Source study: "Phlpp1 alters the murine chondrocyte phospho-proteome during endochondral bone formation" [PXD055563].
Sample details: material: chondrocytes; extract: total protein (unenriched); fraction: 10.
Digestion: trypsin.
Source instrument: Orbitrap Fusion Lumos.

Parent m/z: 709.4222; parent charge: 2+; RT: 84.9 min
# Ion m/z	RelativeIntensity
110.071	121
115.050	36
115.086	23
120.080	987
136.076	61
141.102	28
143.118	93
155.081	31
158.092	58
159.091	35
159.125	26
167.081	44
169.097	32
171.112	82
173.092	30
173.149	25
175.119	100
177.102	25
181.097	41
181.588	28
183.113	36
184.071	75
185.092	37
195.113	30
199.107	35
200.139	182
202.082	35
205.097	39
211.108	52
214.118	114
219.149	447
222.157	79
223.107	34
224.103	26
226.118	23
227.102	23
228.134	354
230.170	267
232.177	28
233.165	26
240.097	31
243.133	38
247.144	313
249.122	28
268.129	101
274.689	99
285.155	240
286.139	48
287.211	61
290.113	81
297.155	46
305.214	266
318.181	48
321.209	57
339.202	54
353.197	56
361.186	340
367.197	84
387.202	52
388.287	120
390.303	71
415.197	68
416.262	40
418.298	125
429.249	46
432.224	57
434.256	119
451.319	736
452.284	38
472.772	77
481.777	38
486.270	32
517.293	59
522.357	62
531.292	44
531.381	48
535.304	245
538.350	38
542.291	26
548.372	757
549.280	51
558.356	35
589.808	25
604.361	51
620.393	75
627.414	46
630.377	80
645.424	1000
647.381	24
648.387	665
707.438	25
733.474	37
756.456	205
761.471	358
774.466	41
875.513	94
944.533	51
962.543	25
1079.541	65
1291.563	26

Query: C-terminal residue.
Lysine, symbol K.

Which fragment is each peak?
451.319 -> y1, 548.372 -> y2, 645.424 -> y3, 774.466 -> y4, 247.144 -> b2, 361.186 -> b3, 531.292 -> b5, 627.414 -> y3-H2O, 756.456 -> y4-H2O, 219.149 -> a2, 143.118 -> internal-LG-CO, 171.112 -> internal-LG, 195.113 -> internal-PP, 199.107 -> internal-EP-CO, 200.139 -> internal-NL-CO, 214.118 -> internal-VN, 227.102 -> internal-EP, 228.134 -> internal-NL, 243.133 -> internal-IE, 285.155 -> internal-NLG, 120.080 -> imm. F, 305.214 -> whole tag

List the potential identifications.
FVNLGIEPPK[+304.2071] (0.99)

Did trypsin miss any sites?
Zero.